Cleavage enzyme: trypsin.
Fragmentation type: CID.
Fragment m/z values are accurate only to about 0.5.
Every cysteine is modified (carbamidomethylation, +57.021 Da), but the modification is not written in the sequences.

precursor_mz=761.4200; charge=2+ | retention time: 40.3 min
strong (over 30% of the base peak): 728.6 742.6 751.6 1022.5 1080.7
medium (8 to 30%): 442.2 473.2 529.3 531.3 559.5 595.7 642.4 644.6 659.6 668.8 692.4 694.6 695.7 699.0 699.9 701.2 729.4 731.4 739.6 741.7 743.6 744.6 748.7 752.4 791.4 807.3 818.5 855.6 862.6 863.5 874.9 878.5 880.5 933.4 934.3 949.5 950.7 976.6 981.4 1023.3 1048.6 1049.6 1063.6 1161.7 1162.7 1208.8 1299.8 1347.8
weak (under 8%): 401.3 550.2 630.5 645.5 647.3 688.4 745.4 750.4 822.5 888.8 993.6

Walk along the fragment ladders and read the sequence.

The precursor at m/z 761.4200 with charge 2+ has a neutral mass of 1520.825 Da.

y ions read from the C-terminal end; the starting point is water plus a proton (19.018):
y ion 401.3: +382.3 = a gap, not read here
y ion 529.3: +128.0 = K/Q
y ion 642.4: +113.1 = L/I
y ion 741.7: +99.3 = V
y ion 855.6: +113.9 = N
y ion 1080.7: +225.1 = perhaps K/Q + P (order unknown)
y ion 1208.8: +128.1 = K/Q
Gap from the last y ion to MH+: 313.0 = a gap, not read here

The b ladder begins at 1.007 (a proton) and is read from the N-terminus:
b ion 442.2: +441.2 = a gap, not read here
b ion 880.5: +438.3 = a gap, not read here
b ion 993.6: +113.1 = L/I
b ion 1347.8: +354.2 = a gap, not read here
Final b -> MH+ less water: 156.0 = R

Joining the ladders at b 1347.8 and y 401.3: 226.3 = perhaps E + P, or L/I + L/I (order unknown)

That gives (313.0 Da)(K/Q)(225.1 Da)NVL(K/Q)(226.3 Da)R; these steps do not settle the rest. Leu and Ile weigh the same, so both are written L.

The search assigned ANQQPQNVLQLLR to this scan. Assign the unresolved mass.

- ANQ: calculated 313.139, observed 313.0
- PQ: calculated 225.111, observed 225.1
- LL: calculated 226.168, observed 226.3
Peptide mass: 1520.842 Da (calculated).

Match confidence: confident
Peaks accounted for:
- y3, 401.3
- y4, 529.3
- y5, 642.4
- y6, 741.7
- y7, 855.6
- y9, 1080.7
- y10, 1208.8
- b4, 442.2
- b8, 880.5
- b9, 993.6
- b12, 1347.8
- y9-NH3, 1063.6
- b8-H2O, 862.6
- b9-NH3, 976.6